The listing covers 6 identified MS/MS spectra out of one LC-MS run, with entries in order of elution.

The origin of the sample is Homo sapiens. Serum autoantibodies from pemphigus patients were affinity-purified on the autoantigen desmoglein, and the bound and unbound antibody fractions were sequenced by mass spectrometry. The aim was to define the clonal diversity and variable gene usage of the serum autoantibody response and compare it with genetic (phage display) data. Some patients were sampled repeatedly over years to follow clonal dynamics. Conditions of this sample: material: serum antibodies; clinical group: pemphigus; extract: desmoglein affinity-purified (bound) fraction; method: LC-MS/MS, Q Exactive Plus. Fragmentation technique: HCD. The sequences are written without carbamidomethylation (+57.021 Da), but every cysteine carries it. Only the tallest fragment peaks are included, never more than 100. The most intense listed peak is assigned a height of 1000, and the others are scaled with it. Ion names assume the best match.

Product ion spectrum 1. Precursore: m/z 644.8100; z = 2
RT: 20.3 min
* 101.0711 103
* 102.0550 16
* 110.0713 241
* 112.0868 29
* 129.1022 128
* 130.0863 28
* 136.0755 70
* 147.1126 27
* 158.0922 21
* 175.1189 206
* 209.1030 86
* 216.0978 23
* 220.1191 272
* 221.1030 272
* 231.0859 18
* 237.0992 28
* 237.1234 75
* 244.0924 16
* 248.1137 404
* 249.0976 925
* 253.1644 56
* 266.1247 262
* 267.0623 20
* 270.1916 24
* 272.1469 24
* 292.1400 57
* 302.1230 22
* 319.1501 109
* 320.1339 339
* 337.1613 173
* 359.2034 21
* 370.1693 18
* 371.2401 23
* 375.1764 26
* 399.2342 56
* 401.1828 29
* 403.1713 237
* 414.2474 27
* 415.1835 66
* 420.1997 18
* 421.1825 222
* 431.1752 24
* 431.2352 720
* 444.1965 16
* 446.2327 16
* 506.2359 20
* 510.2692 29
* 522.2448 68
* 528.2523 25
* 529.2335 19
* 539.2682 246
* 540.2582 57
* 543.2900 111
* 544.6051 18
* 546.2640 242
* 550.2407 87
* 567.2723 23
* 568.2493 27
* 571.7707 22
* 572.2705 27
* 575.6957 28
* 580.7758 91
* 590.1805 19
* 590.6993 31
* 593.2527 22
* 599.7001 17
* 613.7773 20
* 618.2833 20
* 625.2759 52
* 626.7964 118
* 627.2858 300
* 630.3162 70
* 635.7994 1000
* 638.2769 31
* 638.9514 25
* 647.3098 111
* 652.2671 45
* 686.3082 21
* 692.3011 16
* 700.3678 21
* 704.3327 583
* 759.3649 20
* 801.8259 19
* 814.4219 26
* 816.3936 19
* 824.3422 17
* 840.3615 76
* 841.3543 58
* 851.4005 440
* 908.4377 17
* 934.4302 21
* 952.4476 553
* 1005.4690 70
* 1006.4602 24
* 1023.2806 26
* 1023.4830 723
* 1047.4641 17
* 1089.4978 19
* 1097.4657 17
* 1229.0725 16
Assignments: 175.1189: y1 +R, 431.2352: y4 +GAQ, 546.2640: y5 +N(+0.98), 647.3098: y6 +T, 704.3327: y7 +G, 851.4005: y8 +F, 952.4476: y9 +T, 1023.4830: y10 +A, 580.7758: y11²⁺ +H, 266.1247: b2 +QH, 337.1613: b3 +A, 158.0922: y1-NH3, 529.2335: y5-NH3, 934.4302: y9-H2O, 1005.4690: y10-H2O, 1006.4602: y10-NH3, 571.7707: y11-H2O²⁺, 248.1137: b2-H2O, 249.0976: b2-NH3, 319.1501: b3-H2O, 320.1339: b3-NH3, 420.1997: b4-H2O, 421.1825: b4-NH3, 567.2723: b5-H2O, 568.2493: b5-NH3, 625.2759: b6-NH3, 840.3615: b8-H2O, 841.3543: b8-NH3, 1097.4657: b11-NH3, 101.0711: a1, 635.7994: precursor-H2O²⁺, 209.1030: int. HA, 244.0924: int. N(+0.98)GA, 110.0713: imm(H), 112.0868: imm(R-NH3), 572.2705: y11-H2O²⁺+i
Top candidate: QHATFGTN(+0.98)GAQR
ID confidence: probable, 90%

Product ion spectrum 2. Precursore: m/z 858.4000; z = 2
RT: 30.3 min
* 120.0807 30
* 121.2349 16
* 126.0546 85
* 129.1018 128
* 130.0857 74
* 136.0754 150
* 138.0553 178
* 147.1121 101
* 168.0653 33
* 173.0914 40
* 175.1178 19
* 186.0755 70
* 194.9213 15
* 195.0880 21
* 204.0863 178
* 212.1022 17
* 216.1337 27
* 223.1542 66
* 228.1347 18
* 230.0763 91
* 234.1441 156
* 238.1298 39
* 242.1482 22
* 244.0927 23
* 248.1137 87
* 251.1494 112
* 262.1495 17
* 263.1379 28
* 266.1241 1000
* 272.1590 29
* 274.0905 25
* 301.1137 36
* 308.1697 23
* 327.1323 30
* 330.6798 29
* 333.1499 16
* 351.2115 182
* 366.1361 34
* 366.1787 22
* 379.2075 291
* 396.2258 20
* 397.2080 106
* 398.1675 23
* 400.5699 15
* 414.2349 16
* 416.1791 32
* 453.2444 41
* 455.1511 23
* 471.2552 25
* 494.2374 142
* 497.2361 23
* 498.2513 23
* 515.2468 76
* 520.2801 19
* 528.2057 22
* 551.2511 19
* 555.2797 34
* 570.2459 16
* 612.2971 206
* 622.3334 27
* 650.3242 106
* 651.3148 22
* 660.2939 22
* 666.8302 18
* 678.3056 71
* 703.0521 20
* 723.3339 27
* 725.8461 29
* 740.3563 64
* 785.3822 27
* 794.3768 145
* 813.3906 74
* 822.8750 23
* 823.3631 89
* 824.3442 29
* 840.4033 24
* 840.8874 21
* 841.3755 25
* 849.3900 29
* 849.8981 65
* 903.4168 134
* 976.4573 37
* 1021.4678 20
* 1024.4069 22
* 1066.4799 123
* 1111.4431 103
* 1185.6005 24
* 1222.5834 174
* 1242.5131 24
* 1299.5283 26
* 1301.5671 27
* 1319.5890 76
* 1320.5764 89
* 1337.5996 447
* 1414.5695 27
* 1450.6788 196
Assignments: 147.1121: y1 +K, 234.1441: y2 +S, 397.2080: y3 +Y, 498.2513: y4 +T, 555.2797: y5 +G, 612.2971: y6 +G, 740.3563: y7 +Q, 903.4168: y8 +Y, 1066.4799: y9 +Y, 1222.5834: y11 +GV, 1337.5996: y12 +N(+0.98), 1450.6788: y13 +L, 725.8461: y13²⁺, 794.3768: y14²⁺ +H, 822.8750: y15²⁺ +G, 266.1241: b3 +AGH, 379.2075: b4 +L, 494.2374: b5 +N(+0.98), 551.2511: b6 +G, 650.3242: b7 +V, 813.3906: b8 +Y, 976.4573: b9 +Y, 1319.5890: b13, 660.2939: b13²⁺, 129.1018: y1-H2O, 130.0857: y1-NH3, 216.1337: y2-H2O, 723.3339: y7-NH3, 1320.5764: y12-NH3, 248.1137: b3-H2O, 1301.5671: b13-H2O, 238.1298: a3, 351.2115: a4, 622.3334: a7, 849.3900: precursor-H2O²⁺, 849.8981: precursor-NH3²⁺, 195.0880: int. GH, 223.1542: int. HL-CO, 251.1494: int. HL, 263.1379: int. VY, 308.1697: int. GHL, 327.1323: int. YY, 366.1787: int. HLN(+0.98), 136.0754: imm(Y)
Top candidate: AGHLN(+0.98)GVYYQGGTYSK
ID confidence: probable, 90%

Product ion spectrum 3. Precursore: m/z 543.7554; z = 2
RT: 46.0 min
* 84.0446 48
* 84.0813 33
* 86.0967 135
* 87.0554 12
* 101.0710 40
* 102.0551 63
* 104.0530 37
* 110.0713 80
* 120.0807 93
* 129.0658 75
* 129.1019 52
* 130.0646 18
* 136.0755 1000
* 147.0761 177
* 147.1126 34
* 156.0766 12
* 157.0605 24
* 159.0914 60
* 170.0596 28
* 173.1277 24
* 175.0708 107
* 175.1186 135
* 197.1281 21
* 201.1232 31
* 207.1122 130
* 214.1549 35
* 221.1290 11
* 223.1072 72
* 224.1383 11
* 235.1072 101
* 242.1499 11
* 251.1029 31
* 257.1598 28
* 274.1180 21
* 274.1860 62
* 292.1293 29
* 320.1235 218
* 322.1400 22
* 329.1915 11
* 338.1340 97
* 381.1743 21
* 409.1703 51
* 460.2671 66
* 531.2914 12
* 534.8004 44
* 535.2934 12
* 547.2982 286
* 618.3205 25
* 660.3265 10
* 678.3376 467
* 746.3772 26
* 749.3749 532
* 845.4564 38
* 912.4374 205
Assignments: 175.1186: y1 +R, 274.1860: y2 +V, 460.2671: y3 +W, 547.2982: y4 +S, 678.3376: y5 +M, 749.3749: y6 +A, 912.4374: y7 +Y, 175.0708: b2 +SS, 338.1340: b3 +Y, 409.1703: b4 +A, 257.1598: y2-NH3, 660.3265: y5-H2O, 157.0605: b2-H2O, 320.1235: b3-H2O, 147.0761: a2, 381.1743: a4, 207.1122: int. YA-CO, 223.1072: int. SY-CO, 235.1072: int. YA, 251.1029: int. SY, 274.1180: int. SW, 322.1400: int. SYA, 104.0530: imm(M), 136.0755: imm(Y), 159.0914: imm(W)
Top candidate: SSYAMSWVR
ID confidence: confident, 99%

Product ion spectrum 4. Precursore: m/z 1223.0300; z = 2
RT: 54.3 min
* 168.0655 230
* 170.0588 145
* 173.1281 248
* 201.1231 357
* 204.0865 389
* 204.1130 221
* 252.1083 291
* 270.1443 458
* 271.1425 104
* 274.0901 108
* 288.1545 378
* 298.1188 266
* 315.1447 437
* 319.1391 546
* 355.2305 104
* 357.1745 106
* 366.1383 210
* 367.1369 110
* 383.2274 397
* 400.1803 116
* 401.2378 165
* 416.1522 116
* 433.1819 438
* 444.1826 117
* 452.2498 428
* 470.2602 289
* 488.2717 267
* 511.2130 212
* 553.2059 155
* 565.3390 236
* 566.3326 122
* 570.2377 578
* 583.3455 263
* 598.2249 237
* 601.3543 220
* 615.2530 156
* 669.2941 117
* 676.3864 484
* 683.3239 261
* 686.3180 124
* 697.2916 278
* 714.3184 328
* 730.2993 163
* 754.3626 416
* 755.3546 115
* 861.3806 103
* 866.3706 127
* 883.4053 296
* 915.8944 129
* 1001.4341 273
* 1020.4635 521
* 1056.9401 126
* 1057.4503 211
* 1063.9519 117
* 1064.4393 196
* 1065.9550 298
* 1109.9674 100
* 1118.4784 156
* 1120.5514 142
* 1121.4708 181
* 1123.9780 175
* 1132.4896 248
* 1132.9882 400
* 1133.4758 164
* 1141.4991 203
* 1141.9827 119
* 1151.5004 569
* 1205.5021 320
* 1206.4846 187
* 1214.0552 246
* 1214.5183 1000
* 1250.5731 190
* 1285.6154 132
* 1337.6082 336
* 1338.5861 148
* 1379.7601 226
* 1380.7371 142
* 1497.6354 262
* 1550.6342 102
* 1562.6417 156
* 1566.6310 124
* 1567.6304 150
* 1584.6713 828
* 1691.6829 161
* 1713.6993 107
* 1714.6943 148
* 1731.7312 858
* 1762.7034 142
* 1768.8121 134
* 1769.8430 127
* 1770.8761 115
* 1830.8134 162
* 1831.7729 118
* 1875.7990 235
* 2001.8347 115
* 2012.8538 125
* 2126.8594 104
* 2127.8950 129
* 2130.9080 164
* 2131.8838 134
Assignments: 319.1391: y2 +HY, 433.1819: y3 +N, 570.2377: y4 +H, 683.3239: y5 +L, 754.3626: y6 +A, 883.4053: y7 +E, 1020.4635: y8 +H, 1151.5004: y9 +M, 1250.5731: y10 +V, 1337.6082: y11 +S, 669.2941: y11²⁺, 1497.6354: y12 +C, 1584.6713: y13 +S, 1731.7312: y14 +F, 866.3706: y14²⁺, 1830.8134: y15 +V, 915.8944: y15²⁺, 2001.8347: y17 +GN, 1001.4341: y17²⁺, 2130.9080: y18 +E, 1065.9550: y18²⁺, 315.1447: b2 +WQ, 444.1826: b3 +E, 615.2530: b5 +GN, 714.3184: b6 +V, 861.3806: b7 +F, 1562.6417: b13, 1691.6829: b14 +E, 1762.7034: b15 +A, 1875.7990: b16 +L, 2012.8538: b17 +H, 1063.9519: b18²⁺ +N, 1132.4896: b19²⁺ +H, 416.1522: y3-NH3, 553.2059: y4-NH3, 1133.4758: y9-H2O, 1566.6310: y13-H2O, 1567.6304: y13-NH3, 1713.6993: y14-H2O, 1714.6943: y14-NH3, 1056.9401: y18-H2O²⁺, 1057.4503: y18-NH3²⁺, 1121.4708: y19-NH3²⁺, 298.1188: b2-NH3, 598.2249: b5-NH3, 697.2916: b6-NH3, 1123.9780: b19-NH3²⁺, 1214.5183: precursor-NH3²⁺, 252.1083: int. HN, 400.1803: int. EGNV, 1132.9882: b19²⁺+i
Top candidate: WQEGNVFSCSVMHEALHNHY
ID confidence: confident, 99%

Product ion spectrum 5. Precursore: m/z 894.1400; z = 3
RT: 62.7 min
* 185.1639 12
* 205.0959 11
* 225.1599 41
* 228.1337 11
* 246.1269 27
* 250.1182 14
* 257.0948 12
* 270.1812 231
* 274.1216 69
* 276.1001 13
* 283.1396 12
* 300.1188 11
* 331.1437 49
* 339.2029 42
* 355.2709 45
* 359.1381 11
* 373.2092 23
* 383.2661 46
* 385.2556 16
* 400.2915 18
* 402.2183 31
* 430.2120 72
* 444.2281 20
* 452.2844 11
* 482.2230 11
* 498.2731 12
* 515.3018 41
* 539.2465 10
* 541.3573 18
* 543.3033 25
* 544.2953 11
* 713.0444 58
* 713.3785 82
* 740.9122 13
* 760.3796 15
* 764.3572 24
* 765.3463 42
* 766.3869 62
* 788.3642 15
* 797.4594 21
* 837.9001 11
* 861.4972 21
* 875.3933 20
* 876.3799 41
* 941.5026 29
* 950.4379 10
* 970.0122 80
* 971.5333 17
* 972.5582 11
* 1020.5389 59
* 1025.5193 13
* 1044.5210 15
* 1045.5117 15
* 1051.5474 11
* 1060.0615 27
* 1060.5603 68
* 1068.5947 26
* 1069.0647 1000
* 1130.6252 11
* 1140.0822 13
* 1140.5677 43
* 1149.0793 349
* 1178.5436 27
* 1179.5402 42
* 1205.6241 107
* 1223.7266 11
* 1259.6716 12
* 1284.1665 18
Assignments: 385.2556: y3 +PIR, 541.3573: y4 +R, 1223.7266: y10, 740.9122: y12²⁺ +QE, 797.4594: y13²⁺ +L, 861.4972: y14²⁺ +Q, 941.5026: y15²⁺ +C, 970.0122: y16²⁺ +G, 1020.5389: y17²⁺ +T, 1069.0647: y18²⁺ +P, 1149.0793: y19²⁺ +C, 1205.6241: y20²⁺ +L, 270.1812: b3 +LGV, 383.2661: b4 +L, 543.3033: b5 +C, 1060.0615: y18-H2O²⁺, 1060.5603: y18-NH3²⁺, 1140.0822: y19-H2O²⁺, 1140.5677: y19-NH3²⁺, 355.2709: a4, 515.3018: a5, 246.1269: int. LC-CO, 274.1216: int. LC, 359.1381: int. CPT, 430.2120: int. GVLC
Top candidate: LGVLCPTGCQLQEALLQQERPIR isolated at M+1
ID confidence: probable, 90%

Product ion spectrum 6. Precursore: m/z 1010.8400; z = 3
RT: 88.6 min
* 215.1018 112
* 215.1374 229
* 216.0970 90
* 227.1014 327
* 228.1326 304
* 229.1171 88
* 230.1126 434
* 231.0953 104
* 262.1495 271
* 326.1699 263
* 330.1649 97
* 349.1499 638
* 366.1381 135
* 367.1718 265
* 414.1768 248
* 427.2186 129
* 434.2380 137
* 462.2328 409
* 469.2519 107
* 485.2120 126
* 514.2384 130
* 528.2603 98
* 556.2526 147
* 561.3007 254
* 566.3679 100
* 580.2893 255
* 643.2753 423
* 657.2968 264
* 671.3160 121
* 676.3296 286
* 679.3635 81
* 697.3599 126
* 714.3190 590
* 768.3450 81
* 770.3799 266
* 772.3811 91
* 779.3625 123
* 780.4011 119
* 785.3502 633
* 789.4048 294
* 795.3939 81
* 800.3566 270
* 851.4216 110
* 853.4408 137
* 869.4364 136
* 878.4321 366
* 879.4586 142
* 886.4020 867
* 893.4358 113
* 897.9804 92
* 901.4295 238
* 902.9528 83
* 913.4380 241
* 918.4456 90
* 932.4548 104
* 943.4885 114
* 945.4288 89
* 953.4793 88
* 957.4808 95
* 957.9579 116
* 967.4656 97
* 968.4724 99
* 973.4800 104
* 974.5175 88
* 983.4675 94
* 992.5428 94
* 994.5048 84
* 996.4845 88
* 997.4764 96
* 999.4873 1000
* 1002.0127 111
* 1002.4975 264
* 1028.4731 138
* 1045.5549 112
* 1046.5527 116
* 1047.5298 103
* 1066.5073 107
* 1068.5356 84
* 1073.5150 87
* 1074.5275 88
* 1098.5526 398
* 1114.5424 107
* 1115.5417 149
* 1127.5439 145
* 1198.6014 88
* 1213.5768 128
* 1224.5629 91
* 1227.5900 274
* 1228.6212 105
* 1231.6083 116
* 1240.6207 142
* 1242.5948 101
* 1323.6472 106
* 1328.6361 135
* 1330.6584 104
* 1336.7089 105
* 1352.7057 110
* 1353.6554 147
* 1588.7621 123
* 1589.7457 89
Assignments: 230.1126: y2 +PN, 367.1718: y3 +H, 514.2384: y4 +F, 643.2753: y5 +E, 714.3190: y6 +A, 785.3502: y7 +A, 886.4020: y8 +T, 999.4873: y9 +I, 1098.5526: y10 +V, 1227.5900: y11 +E, 1328.6361: y12 +T, 349.1499: b3 +SFN, 462.2328: b4 +I, 561.3007: b5 +V, 676.3296: b6 +D, 789.4048: b7 +I, 1330.6584: b12, 1588.7621: b14 +EE, 851.4216: b15²⁺ +L, 772.3811: b7-NH3, 893.4358: b16-NH3²⁺, 957.9579: b17-NH3²⁺, 1114.5424: b20-NH3²⁺, 1323.6472: b24-NH3²⁺, 434.2380: a4, 215.1018: int. VD, 215.1374: int. LT, 228.1326: int. NI, 229.1171: int. DI, 231.0953: int. TE, 330.1649: int. TEV, 414.1768: int. EFH, 485.2120: int. AEFH
Top candidate: SFNIVDIKPANMEELTEVITAAEFHPN isolated at M+1
ID confidence: probable, 90%